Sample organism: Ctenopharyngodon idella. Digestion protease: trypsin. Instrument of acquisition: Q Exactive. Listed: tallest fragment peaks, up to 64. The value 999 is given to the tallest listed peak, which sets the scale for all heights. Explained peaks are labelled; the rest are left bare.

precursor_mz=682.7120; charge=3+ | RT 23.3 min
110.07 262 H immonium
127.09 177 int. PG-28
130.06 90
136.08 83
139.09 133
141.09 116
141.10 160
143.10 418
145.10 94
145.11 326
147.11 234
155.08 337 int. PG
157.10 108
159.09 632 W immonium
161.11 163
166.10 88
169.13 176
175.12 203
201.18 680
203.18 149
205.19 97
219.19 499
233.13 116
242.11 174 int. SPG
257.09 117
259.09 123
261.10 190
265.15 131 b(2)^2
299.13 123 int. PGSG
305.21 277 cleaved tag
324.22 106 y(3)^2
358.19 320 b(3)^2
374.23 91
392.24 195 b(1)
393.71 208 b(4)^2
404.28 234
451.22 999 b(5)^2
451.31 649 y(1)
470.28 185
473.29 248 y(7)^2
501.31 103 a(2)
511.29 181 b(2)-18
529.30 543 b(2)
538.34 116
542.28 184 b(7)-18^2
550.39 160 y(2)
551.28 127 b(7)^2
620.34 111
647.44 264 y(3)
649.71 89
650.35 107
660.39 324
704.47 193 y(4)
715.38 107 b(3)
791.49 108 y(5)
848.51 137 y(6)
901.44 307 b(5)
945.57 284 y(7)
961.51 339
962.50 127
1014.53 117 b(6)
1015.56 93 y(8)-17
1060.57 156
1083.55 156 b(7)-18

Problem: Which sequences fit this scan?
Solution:
1. (+304.21)-SHWADLSPGSGPVK(+304.21): 99%